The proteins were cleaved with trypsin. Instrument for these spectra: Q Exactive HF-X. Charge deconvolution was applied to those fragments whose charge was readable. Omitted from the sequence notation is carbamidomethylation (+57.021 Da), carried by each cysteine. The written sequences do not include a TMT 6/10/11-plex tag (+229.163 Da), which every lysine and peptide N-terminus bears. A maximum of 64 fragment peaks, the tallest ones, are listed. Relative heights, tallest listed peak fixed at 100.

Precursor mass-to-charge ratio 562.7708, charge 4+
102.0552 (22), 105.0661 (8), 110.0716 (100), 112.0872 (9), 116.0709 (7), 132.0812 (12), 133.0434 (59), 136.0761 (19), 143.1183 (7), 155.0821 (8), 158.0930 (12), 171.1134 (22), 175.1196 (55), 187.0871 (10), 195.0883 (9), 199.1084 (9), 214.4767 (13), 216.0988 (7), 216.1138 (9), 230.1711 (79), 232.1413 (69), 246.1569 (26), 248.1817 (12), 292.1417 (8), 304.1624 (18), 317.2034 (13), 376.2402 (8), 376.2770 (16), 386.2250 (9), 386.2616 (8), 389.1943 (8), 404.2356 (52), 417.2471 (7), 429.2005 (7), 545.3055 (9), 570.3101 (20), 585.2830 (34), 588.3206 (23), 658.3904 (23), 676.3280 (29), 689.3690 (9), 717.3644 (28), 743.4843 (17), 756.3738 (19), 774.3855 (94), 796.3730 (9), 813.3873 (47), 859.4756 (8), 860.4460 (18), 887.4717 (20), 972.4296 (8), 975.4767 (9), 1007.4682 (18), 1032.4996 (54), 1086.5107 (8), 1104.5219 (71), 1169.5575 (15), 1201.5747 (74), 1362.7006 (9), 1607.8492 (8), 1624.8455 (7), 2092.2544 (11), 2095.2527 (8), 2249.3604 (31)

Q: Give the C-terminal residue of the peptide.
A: That is arginine (R).

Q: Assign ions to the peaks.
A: y1 at 175.1196, y2 at 232.1413, y6 at 676.3280, y7 at 813.3873, y9 at 1007.4682, y10 at 1104.5219, y11 at 1201.5747, b1 at 317.2034, b2 at 404.2356, b4 at 588.3206, b5 at 717.3644, b6 at 774.3855, b7 at 887.4717, y1-NH3 at 158.0930, y10-H2O at 1086.5107, b2-H2O at 386.2250, b4-H2O at 570.3101, b6-H2O at 756.3738, a2 at 376.2402, a5 at 689.3690, a7 at 859.4756, int(GL-CO) at 143.1183, int(PG) at 155.0821, int(GL) at 171.1134, int(GH) at 195.0883, int(PGH) at 292.1417, int(PPGH) at 389.1943, int(PGHH) at 429.2005, imm E at 102.0552, imm H at 110.0716, imm R-NH3 at 112.0872, imm C(cam) at 133.0434, tag ion at 230.1711

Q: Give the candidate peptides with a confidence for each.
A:
1. SSPSEGLCPPGHHISEDGR (confident)